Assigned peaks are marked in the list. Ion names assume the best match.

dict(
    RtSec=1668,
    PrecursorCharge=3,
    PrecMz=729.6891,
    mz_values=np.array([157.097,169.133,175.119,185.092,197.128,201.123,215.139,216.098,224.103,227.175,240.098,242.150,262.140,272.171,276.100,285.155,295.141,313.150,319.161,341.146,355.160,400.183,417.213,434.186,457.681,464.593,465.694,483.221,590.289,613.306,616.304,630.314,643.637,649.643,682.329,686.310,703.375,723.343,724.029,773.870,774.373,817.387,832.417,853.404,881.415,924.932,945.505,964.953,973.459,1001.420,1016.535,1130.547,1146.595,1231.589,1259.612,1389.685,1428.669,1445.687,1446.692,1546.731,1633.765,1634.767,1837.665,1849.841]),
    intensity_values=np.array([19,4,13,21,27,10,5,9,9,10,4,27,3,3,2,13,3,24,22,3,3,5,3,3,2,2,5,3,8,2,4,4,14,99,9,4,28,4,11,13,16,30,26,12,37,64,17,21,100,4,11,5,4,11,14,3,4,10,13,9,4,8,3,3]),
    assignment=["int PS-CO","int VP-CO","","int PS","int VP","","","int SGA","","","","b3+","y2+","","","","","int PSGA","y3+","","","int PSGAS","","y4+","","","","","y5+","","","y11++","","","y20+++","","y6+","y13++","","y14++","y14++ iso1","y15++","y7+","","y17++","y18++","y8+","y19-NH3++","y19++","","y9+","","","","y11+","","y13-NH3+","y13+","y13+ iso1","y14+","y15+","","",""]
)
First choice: AAVPSGASTGENEALELRDGDK
Confidence: 0.99
Runners-up: none in contention
PTMs: none
Elemental formula: C89H147N27O37
Monoisotopic mass: 2186.0451 Da
Mass error: +0.2 ppm
Explained intensity: 68%
Bonds covered: 16 of 21

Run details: Proteolysis: trypsin. What were the spectra measured on? Q Exactive HF.